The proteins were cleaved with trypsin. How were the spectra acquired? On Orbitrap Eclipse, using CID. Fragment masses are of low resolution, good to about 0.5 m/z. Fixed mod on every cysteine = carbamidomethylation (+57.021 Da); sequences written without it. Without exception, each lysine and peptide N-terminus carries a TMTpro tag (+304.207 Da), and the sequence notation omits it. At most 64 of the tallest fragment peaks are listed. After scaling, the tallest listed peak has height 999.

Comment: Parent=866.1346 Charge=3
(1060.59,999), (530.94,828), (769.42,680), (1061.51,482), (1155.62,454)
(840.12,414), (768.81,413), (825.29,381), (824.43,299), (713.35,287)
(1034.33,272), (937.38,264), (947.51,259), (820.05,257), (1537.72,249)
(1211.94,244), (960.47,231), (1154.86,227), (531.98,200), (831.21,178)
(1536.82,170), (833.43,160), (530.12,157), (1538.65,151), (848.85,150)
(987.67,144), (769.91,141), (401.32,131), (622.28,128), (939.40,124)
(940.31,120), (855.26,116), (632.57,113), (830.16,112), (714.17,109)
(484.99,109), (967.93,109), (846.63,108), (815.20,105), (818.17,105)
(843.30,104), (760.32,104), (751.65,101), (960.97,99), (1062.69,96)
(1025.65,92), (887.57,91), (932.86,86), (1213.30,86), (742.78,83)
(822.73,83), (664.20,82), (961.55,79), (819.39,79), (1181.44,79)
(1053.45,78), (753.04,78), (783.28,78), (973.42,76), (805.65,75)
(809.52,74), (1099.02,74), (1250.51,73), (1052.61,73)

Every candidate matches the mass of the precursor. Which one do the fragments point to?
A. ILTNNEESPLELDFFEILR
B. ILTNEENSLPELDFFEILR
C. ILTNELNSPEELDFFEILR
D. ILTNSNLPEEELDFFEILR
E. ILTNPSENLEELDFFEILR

Answer: D

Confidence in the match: confident
Fragment ions:
401.32: y3+
530.94: b7++
768.81: y12++
824.43: y6+
825.29: y13++
833.43: b5+
939.40: y7+
947.51: b6+
960.47: b14++
1034.33: b15++
1052.61: y8+
1060.59: b7+
1061.51: b7+ M+1
1099.02: b16++
1181.44: y9+
1211.94: b18++
1536.82: y12+